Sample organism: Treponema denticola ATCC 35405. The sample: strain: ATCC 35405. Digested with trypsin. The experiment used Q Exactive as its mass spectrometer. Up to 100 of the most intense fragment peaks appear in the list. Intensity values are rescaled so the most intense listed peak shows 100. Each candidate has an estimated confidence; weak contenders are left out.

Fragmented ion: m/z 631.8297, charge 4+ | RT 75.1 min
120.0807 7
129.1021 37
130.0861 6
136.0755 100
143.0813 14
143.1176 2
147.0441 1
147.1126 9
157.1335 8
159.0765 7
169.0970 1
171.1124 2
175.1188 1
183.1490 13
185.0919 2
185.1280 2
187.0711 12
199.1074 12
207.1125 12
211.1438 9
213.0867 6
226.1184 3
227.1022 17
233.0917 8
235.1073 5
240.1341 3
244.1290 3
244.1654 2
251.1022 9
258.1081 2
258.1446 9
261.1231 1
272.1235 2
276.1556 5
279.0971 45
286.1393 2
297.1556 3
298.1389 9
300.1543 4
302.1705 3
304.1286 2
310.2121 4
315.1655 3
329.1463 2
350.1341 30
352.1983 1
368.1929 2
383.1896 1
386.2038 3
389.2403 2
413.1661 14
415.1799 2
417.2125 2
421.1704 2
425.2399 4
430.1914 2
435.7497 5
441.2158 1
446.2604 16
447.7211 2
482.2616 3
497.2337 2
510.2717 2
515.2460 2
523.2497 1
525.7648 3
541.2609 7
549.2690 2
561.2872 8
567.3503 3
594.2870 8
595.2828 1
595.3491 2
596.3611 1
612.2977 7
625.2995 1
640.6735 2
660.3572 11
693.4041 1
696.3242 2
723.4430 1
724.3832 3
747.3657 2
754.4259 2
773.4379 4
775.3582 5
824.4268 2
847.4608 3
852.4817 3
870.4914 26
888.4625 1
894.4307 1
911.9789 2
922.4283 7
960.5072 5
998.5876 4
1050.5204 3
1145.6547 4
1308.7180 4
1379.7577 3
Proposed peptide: AAYDALPEADKAYFKPIVDGLEK
Assignment confidence: very high
Modifications: none; Elemental formula: C117H178N26O36; Calculated mass: 2523.2897 Da; Error: -0.0 ppm; Matched intensity: 59%; Bond coverage: 18 of 22; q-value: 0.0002; Organism: Treponema denticola; Measured neutral mass: 2523.290 Da; Residues the ladder does not order: Y3-D4, A5-L6, A9-D10
Marked peaks: 136.0755 is Imm-Y; 129.1021 is y1-H2O; 350.1341 is internal AYD; 870.4914 is y8; 446.2604 is y4; 143.0813 is b2; 413.1661 is internal PEAD; 660.3572 is y6; 298.1389 is internal PEA; 147.1126 is y1; 258.1446 is y2-H2O; 561.2872 is y5; 541.2609 is internal PEADK; 612.2977 is internal PEADKA; 120.0807 is Imm-F; 130.0861 is y1-NH3; 435.7497 is y8²⁺; 960.5072 is y17²⁺; 276.1556 is y2; 425.2399 is internal PIVD; 998.5876 is y9; 1145.6547 is y10; 310.2121 is internal PIV; 300.1543 is internal DAL; 1308.7180 is y11; 773.4379 is y7; 1379.7577 is y12; 315.1655 is internal ADK; 386.2038 is internal ADKA; 852.4817 is y8-H2O; 482.2616 is internal PIVDG; 847.4608 is y15²⁺; 640.6735 is y17³⁺; 421.1704 is b4; 272.1235 is internal VDG; 286.1393 is internal DGL; 754.4259 is y13²⁺; 415.1799 is internal DGLE; 510.2717 is internal KAYF; 911.9789 is y16²⁺; 389.2403 is y3